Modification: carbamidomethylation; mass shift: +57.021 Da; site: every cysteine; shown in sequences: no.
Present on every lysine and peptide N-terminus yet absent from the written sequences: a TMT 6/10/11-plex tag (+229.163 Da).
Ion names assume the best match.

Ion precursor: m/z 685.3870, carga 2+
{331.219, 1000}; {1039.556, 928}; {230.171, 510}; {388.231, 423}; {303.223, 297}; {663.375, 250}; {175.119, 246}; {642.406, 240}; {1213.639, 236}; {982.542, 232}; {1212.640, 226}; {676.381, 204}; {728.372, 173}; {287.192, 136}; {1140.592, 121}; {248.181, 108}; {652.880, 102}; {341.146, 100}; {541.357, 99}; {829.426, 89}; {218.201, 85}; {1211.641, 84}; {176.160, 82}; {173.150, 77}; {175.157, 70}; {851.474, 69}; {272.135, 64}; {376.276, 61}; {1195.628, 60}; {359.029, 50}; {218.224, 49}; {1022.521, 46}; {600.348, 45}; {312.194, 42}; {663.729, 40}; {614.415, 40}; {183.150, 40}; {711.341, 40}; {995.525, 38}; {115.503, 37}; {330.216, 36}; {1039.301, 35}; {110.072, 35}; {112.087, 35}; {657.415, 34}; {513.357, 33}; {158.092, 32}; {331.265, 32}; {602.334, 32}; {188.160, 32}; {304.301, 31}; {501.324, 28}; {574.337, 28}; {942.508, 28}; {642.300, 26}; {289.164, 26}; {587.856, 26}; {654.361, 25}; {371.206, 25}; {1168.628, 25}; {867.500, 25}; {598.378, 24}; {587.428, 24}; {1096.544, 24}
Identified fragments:
m/z 175.119: y1 +R
m/z 289.164: y2 +N
m/z 388.231: y3 +V
m/z 728.372: y6 +PQD
m/z 829.426: y7 +T
m/z 942.508: y8 +I
m/z 1039.556: y9 +P
m/z 331.219: b1 +T
m/z 541.357: b3 +PI
m/z 642.406: b4 +T
m/z 982.542: b7 +PQD
m/z 158.092: y1-17
m/z 272.135: y2-17
m/z 371.206: y3-17
m/z 711.341: y6-17
m/z 1022.521: y9-17
m/z 303.223: a1
m/z 513.357: a3
m/z 676.381: parent-18(2+)
m/z 312.194: PIT internal
m/z 341.146: PQD internal
m/z 112.087: imm R-17
m/z 230.171: tag ion
Best match: TPITPQDVNR (99%)
Mods: only the fixed ones; Elemental formula: C56[13C]4H101N16[15N]O19; Calculated monoisotopic mass: 1368.7564 Da; Share of listed intensity explained: 65%; Backbone bonds with an ion: 7 of 9; Measured neutral mass: 1368.759 Da

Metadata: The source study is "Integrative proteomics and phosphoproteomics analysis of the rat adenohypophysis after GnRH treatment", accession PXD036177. Derived from Rattus norvegicus. Experimental condition: material: adenohypophysis; multiplexed conditions: negative control and GnRH (gonadorelin) treated. Protein cleavage by trypsin. The instrument was Q Exactive HF, and the fragmentation method was HCD.